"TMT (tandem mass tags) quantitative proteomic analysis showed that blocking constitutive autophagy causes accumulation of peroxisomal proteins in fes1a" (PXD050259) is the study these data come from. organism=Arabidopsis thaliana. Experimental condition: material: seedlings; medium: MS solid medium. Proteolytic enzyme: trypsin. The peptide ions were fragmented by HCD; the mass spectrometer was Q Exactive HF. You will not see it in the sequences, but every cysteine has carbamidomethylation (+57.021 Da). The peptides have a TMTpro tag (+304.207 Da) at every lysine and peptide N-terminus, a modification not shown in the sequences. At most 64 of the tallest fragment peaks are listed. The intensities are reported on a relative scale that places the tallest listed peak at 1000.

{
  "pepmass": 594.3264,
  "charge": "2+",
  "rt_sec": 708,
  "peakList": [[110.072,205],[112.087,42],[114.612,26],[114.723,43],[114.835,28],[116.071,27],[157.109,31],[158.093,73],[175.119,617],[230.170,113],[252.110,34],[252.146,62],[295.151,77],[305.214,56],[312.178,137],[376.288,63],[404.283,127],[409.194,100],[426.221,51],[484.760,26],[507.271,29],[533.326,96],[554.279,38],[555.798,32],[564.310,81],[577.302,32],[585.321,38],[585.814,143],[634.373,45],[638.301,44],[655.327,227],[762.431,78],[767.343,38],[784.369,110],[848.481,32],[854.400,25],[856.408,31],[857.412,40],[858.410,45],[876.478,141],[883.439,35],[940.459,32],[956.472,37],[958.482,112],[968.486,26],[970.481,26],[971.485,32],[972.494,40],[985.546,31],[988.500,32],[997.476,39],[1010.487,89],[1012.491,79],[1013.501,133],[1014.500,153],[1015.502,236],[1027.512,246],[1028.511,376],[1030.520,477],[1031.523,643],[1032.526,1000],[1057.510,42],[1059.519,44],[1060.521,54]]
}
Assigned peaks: {"imm H": 110.07, "imm R-NH3": 112.09, "y1-H2O": 157.11, "y1-NH3": 158.09, "y1": 175.12, "y2-NH3": 295.15, "cleaved tag": 305.21, "y2": 312.18, "a1": 376.29, "b1": 404.28, "y3-NH3": 409.19, "y3": 426.22, "b6^2+": 507.27, "b2": 533.33, "y4": 554.28, "p-H2O^2+": 585.32, "p-NH3^2+": 585.81, "b3": 634.37, "y5-NH3": 638.30, "y5": 655.33, "b4": 762.43, "y6-NH3": 767.34, "y6": 784.37, "a5": 848.48, "b5": 876.48}
Ranked matches:
#1 VETQNHR: 0.99
Formula: C43[13C]7H83N15[15N]2O16
Monoisotopic mass: 1186.6379 Da
Precursor mass error: +0.3 ppm
Share of listed intensity explained: 36%
Cleavages seen: 6 of 6
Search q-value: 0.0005
Observed mass: 1186.638 Da
Stretches of unproven order: none